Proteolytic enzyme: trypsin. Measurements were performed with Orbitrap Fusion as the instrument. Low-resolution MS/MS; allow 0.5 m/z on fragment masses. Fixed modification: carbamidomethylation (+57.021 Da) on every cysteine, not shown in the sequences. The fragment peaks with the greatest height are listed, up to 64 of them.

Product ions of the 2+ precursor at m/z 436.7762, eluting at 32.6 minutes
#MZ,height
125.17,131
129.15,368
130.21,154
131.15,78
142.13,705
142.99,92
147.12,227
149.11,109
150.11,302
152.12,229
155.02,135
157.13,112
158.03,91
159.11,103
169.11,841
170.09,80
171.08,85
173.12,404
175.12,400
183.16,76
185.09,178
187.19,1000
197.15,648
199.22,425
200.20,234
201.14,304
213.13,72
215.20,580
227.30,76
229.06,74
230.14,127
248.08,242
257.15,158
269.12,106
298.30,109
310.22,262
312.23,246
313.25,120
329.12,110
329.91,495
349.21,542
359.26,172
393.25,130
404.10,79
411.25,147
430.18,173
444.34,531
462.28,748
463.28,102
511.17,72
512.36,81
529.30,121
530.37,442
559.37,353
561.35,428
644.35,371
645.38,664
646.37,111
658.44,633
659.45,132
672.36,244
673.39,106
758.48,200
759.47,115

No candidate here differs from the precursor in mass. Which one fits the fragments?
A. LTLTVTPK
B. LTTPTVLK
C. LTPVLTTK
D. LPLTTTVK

The answer is C, LTPVLTTK.

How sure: very strong
Assignments: y1 147.12, y2 248.08, y3 349.21, y4 462.28, y5 561.35, y6 658.44, y6++ 329.91, y7 759.47, b2 215.20, b3 312.23, b4 411.25, y1-H2O 129.15, y2-H2O 230.14, b2-H2O 197.15, b4-H2O 393.25, a2 187.19, y4 M+1 463.28, y6 M+1 659.45